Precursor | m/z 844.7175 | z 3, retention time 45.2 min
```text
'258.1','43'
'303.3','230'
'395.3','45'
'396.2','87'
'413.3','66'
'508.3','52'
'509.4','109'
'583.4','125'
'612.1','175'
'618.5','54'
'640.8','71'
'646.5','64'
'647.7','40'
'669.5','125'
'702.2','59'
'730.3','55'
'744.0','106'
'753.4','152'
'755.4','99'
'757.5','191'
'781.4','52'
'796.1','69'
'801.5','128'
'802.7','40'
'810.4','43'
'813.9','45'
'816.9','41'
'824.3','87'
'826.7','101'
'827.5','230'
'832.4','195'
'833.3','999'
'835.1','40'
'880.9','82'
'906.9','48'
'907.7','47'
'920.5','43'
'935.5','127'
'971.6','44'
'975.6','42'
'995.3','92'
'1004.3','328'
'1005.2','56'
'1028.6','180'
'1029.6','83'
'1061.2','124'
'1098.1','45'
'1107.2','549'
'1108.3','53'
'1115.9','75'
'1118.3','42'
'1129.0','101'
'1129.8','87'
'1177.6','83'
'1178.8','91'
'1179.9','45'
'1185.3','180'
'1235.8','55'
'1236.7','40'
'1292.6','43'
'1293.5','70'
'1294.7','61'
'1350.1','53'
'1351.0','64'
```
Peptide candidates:
1. QFHLHWGSSDDH[Carbamidomethyl]GSEHTVDGVK 45%
2. QFHLHWGSSD[Carbamidomethyl]DHGSEHTVDGVK 15%
3. QFHLHWGSSDD[Carbamidomethyl]HGSEHTVDGVK 10%
Measured neutral mass: 2531.131 Da
Annotation (first sequence): {"b2-H2O": 258.1, "y3": 303.3, "b3-H2O": 395.3, "b3-NH3": 396.2, "b3": 413.3, "b4-NH3": 509.4, "y11++": 612.1, "y6": 618.5, "y12++": 669.5, "b12-H2O++ or b19+++": 744.0, "y7": 755.4, "b13++": 781.4, "y15++": 813.9, "b6-NH3": 832.4, "y17++": 935.5, "y9": 971.6, "b8-H2O": 975.6, "y18-H2O++": 995.3, "y18++": 1004.3, "y10": 1028.6, "y10 M+1": 1029.6, "b19++": 1115.9, "y20++": 1129.0, "b10-H2O": 1177.6, "b11-H2O": 1292.6}

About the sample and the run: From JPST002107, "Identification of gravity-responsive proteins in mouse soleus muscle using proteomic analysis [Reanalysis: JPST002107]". The sample was prepared from Mus musculus. The protease here was trypsin. Instrument for these spectra: LTQ Orbitrap Elite. MS2 resolution: low (0.5 m/z tolerance).